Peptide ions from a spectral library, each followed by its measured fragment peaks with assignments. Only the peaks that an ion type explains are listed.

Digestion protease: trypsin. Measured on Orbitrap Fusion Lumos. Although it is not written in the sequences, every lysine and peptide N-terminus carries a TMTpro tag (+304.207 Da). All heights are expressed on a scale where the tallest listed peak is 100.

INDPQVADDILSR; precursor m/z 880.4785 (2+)
175.119/3 y1
305.214/5 intact tag
358.208/2 y3-NH3
375.233/4 y3
390.304/6 a1
418.299/13 b1
488.318/25 y4
532.340/3 b2
603.345/20 y5
626.276/3 int. PQVADD
647.368/43 b3
718.370/2 y6
789.409/4 y7
871.475/3 parent-H2O++
871.972/6 parent-NH3++
888.475/2 y8
971.544/4 b6
1095.577/2 y10-H2O
1096.567/2 y10-NH3
1113.588/100 y10
1157.610/4 b8
1228.617/4 y11
1272.635/6 b9
1342.663/9 y12
Confidence: very strong

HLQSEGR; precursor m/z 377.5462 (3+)
110.071/16 imm H
158.093/7 y1-NH3
175.119/8 y1
215.114/8 y2-NH3
217.082/4 int. SE
221.641/28 b1++
232.141/26 y2
279.635/5 y5-H2O++
305.215/19 intact tag
342.212/4 b3++
343.173/5 y3-H2O
361.183/9 y3
371.871/3 parent-NH3+++
414.279/39 a1
431.188/4 y4-NH3
442.274/100 b1
448.215/56 y4
527.362/4 a2
555.358/12 b2
558.264/15 y5-H2O
559.247/41 y5-NH3
576.274/46 y5
689.358/33 y6
Confidence: very strong